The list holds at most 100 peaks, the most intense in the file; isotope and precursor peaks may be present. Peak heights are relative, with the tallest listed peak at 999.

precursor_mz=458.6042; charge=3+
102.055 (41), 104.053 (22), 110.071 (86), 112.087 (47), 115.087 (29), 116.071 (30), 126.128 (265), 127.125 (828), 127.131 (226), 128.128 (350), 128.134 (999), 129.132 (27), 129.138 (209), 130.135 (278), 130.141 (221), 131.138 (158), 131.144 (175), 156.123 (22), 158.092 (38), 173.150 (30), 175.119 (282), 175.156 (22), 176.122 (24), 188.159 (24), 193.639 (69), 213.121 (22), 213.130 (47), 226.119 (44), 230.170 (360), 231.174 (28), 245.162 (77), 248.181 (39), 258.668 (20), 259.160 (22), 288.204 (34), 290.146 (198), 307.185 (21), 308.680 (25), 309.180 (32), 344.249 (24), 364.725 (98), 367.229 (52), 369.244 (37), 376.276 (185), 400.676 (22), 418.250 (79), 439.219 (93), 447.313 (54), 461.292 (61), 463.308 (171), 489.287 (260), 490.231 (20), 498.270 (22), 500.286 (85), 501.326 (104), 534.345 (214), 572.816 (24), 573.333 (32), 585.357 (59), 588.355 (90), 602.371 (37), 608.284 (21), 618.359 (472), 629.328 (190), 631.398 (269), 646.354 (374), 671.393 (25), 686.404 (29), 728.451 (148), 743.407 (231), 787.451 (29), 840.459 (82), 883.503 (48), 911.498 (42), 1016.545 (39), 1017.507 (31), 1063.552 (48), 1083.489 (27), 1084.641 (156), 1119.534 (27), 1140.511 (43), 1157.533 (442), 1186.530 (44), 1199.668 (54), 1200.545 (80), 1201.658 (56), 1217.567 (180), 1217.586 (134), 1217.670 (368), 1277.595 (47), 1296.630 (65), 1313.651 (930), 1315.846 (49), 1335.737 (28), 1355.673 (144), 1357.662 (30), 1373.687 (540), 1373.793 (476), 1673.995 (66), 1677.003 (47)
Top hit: (tmt)-RMEPPASK(tmt)
Match confidence: almost certain, 99%
Other possibilities: none found
Chemical formula: C54[13C]8H106N14[15N]2O16S; Theoretical neutral mass: 1372.7903 Da; Precursor mass error: +0.4 ppm; Backbone bonds with an ion: 7 of 7; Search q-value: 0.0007; Protein match: Septin-9 (SEPTIN9, Q9UHD8); Observed mass: 1372.791 Da
Annotated peaks:
- 128.134: reporter
- 127.125: reporter
- 1373.793: prec+
- 618.359: a3+
- 646.354: b3+
- 230.170: whole tag
- 128.128: reporter
- 130.135: reporter
- 631.398: y4+
- 126.128: reporter
- 743.407: b4+
- 127.131: reporter
- 130.141: reporter
- 534.345: y3+
- 129.138: reporter
- 629.328: b3-NH3+
- 376.276: y1+
- 131.144: reporter
- 463.308: y2+
- 131.138: reporter
- 728.451: y5+
- 364.725: y5++
- 500.286: b2-NH3+
- 840.459: b5+
- 193.639: b1++
- 883.503: a6+
- 112.087: immonium R-NH3
- 911.498: b6+
- 102.055: immonium E
- 231.174: whole tag isotope
- 129.132: reporter
- 259.160: b2++
- 104.053: immonium M
- 258.668: y3-H2O++

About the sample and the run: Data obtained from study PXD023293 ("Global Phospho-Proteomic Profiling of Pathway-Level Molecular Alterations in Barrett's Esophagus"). The biological material was derived from Homo sapiens. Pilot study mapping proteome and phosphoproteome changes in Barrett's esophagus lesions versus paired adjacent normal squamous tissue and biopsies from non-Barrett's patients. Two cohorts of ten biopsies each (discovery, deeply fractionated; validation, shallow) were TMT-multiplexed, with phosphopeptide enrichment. The sample: material: esophageal biopsy; multiplexed: Barrett's esophagus, paired adjacent normal and non-Barrett's control biopsies. For digestion, trypsin was used. The mass spectrometer used for acquisition was Q Exactive HF-X. The software merged each recognised isotope cluster into one peak at charge 1.